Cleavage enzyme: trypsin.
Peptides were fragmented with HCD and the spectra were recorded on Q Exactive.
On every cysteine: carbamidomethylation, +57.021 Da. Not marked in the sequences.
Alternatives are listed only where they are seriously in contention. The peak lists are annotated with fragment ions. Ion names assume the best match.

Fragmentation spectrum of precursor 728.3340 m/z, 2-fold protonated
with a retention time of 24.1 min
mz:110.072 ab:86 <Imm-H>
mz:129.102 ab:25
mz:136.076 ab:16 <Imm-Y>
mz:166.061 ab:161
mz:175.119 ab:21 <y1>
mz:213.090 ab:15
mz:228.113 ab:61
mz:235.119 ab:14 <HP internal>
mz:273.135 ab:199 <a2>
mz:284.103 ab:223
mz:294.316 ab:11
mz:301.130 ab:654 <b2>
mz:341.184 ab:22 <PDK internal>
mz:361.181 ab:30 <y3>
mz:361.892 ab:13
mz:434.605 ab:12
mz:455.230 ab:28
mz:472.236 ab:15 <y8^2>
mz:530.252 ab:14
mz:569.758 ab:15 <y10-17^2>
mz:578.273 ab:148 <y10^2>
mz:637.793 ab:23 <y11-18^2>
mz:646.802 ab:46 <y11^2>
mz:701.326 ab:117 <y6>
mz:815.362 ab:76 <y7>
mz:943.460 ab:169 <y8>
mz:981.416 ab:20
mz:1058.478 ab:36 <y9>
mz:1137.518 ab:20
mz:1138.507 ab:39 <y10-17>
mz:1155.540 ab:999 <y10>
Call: YHPDKNPNEGER
Conf.: 99%
Modified residues: none | Calculated monoisotopic mass: 1454.6539 Da | Mass error: -0.3 ppm | Bonds covered: 8 of 11 | Neutral mass: 1454.653 Da